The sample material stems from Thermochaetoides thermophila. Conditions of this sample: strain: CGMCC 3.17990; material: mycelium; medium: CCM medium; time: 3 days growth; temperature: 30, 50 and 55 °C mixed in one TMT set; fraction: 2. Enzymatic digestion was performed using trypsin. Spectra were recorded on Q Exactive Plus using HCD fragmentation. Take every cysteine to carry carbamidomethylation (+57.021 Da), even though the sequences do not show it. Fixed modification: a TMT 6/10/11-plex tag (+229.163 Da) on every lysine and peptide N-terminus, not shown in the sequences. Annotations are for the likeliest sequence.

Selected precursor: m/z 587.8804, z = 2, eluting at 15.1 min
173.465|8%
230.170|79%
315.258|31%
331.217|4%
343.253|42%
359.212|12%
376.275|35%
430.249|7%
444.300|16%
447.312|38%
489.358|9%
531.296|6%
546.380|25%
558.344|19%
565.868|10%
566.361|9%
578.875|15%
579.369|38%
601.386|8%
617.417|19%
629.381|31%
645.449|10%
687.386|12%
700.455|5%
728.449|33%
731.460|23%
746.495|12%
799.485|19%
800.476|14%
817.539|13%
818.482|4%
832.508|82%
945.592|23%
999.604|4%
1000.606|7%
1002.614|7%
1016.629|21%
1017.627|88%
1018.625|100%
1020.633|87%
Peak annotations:
y1 +K 376.275
y2 +A 447.312
y3 +V 546.380
y4 +A 617.417
y5 +N 731.460
y6 +T 832.508
b1 +I 343.253
b2 +T 444.300
b3 +N 558.344
b4 +A 629.381
b5 +V 728.449
b6 +A 799.485
a1 315.258
a4 601.386
a5 700.455
prec-H2O^2 578.875
prec-NH3^2 579.369
tag ion 230.170
Proposed sequence: ITNAVAK
Probability: 0.99
Next best: -
Monoisotopic mass: 1173.7487 Da
Precursor mass error: -2.1 ppm
Cleavages seen: 6 of 6
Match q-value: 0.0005
Protein: Serine-type endopeptidase-like protein (CTHT_0039850, G0S8P3)
Position in protein: 412-418
Measured neutral mass: 1173.746 Da
Stretches of unproven order: none